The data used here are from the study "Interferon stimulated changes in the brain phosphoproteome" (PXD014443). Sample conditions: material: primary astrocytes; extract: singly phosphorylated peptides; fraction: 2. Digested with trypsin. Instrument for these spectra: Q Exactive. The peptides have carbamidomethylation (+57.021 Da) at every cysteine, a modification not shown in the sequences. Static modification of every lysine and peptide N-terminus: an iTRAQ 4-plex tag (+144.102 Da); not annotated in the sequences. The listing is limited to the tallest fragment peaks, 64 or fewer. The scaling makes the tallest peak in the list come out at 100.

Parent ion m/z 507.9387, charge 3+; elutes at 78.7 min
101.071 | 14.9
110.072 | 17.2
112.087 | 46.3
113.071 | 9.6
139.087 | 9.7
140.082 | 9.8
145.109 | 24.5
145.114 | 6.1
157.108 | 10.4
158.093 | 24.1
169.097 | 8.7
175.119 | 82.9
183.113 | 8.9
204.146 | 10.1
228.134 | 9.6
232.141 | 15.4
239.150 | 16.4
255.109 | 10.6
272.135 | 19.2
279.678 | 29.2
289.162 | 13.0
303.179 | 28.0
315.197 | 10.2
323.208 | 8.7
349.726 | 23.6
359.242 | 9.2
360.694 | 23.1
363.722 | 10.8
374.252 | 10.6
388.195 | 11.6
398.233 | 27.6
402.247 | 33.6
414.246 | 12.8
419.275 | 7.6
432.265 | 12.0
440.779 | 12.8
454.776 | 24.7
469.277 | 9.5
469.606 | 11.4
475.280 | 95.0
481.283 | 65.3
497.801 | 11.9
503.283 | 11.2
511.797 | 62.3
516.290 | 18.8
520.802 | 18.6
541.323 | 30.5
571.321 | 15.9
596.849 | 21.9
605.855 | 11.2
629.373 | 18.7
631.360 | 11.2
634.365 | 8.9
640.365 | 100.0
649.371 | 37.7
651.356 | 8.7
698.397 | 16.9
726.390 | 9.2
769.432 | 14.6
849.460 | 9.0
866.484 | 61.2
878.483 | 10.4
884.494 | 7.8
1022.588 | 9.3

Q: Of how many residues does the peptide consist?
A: 12 residues in total.

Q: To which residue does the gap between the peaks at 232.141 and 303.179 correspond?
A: Difference 71.038, in line with alanine (A) (residue mass 71.037).

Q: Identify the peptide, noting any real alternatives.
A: {"SAVRPAS(ph)LNLNR": 0.99}

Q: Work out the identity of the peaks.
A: 175.119 [y1+] | 289.162 [y2+] | 516.290 [y4+] | 629.373 [y5+] | 232.141 [b1+] | 303.179 [b2+] | 402.247 [b3+] | 279.678 [b4++] | 363.722 [b6++] | 157.108 [y1-H2O+] | 158.093 [y1-NH3+] | 272.135 [y2-NH3+] | 698.397 [y6-H3PO4+] | 769.432 [y7-H3PO4+] | 866.484 [y8-H3PO4+] | 596.849 [y11-H3PO4++] | 541.323 [b4-NH3+] | 398.233 [b7-H3PO4++] | 454.776 [b8-H3PO4++] | 1022.588 [b9-H3PO4+] | 511.797 [b9-H3PO4++] | 204.146 [a1+] | 374.252 [a3+] | 475.280 [precursor-H3PO4+++] | 169.097 [internal-PA] | 228.134 [internal-LN] | 112.087 [immonium R-NH3] | 145.109 [intact tag]